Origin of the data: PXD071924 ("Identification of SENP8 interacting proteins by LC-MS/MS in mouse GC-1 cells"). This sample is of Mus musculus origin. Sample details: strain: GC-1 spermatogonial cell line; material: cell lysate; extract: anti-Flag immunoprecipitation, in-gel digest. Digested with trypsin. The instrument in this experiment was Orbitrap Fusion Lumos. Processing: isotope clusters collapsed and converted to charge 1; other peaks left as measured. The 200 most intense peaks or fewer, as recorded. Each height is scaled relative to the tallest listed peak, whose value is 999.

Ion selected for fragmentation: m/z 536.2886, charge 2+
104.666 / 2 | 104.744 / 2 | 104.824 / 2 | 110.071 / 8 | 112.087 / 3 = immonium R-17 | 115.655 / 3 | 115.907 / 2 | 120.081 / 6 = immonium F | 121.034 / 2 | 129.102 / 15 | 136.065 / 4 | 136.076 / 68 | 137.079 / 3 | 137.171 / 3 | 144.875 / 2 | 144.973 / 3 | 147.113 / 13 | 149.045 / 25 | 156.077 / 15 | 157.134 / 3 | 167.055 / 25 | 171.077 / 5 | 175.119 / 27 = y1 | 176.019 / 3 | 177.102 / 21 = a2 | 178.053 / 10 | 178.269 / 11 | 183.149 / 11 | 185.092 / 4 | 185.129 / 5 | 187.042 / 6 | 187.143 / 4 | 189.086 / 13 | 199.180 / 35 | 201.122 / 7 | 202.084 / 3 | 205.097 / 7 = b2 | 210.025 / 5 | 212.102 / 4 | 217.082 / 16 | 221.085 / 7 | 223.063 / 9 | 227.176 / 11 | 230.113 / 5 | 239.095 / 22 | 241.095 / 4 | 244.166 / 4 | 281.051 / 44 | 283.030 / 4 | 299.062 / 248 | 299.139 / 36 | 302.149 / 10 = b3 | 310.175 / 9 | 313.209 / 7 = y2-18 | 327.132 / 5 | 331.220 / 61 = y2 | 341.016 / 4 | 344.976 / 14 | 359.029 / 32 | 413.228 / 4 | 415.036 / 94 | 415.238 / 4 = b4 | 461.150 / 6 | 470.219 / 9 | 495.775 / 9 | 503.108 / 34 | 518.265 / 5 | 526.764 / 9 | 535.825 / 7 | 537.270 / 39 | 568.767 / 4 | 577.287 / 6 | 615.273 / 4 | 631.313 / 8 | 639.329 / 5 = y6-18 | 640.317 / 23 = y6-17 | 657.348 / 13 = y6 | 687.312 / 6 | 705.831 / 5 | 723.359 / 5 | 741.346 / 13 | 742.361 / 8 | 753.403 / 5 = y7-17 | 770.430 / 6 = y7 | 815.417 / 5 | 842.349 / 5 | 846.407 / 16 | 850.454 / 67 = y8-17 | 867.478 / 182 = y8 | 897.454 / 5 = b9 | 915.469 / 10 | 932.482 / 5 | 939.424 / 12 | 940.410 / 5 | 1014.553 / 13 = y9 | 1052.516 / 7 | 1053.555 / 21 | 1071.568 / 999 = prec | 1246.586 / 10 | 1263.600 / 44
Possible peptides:
1. GFPLGGPDRR (0.99)
Chemical formula: C47H74N16O13 | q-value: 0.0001 | Observed mass: 1070.563 Da | Residues whose order the peaks leave open: G5-D8